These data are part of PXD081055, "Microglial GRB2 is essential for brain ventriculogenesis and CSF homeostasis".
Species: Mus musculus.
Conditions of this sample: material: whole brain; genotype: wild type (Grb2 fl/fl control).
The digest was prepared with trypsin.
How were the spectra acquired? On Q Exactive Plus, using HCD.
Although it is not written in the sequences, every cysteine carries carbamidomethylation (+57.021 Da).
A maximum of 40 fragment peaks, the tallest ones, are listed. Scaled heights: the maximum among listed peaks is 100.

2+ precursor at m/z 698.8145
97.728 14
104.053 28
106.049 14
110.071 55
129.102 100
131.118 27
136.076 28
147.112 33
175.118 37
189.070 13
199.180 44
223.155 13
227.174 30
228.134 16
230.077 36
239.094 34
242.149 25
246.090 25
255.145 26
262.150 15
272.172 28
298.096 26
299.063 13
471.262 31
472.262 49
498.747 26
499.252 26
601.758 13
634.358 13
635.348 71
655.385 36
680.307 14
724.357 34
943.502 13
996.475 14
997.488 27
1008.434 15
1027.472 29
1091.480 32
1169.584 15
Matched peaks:
175.12 y1
262.15 y2
1008.43 y8
242.15 b2
1091.48 y9-CH4SO
104.05 imm(M)
Possible sequences:
* LQM[Oxidation]QM[Oxidation]DNLESR (high)
Mods: oxidation on M3 and oxidation on M5
Molecular formula: C54H93N17O22S2
Theoretical neutral mass: 1395.6123 Da
Precursor error: +1.6 ppm
Matched intensity: 13%
Observed mass: 1395.614 Da